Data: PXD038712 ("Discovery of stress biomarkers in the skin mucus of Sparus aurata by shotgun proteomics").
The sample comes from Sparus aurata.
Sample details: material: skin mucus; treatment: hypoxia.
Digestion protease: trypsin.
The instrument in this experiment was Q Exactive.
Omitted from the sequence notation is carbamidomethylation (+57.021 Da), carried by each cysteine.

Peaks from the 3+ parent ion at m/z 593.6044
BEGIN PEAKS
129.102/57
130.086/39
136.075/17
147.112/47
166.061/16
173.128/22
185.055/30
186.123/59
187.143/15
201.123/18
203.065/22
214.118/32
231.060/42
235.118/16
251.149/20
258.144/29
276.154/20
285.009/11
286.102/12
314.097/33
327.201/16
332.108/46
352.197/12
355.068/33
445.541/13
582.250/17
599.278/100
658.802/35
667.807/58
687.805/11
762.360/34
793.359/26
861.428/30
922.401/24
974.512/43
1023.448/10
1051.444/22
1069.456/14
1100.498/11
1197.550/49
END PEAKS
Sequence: DDTIHPNYRFDEEK - 0.99
Modified residues: none
Calculated mass: 1777.7907 Da
Explained intensity: 61%
Backbone bonds with an ion: 8 of 13
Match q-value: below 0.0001
Peaks accounted for:
  147.11 y1
  276.15 y2
  1100.50 y8
  1197.55 y9
  599.28 y9^2
  667.81 y10^2
  231.06 b2
  332.11 b3
  582.25 b5
  687.81 b11^2
  129.10 y1-H2O
  130.09 y1-NH3
  258.14 y2-H2O
  658.80 y10-H2O^2
  314.10 b3-H2O
  203.07 a2
  235.12 int(HP)
  251.15 int(IH)
  352.20 int(TIH)
  793.36 int(PNYRFD)
  136.08 imm Y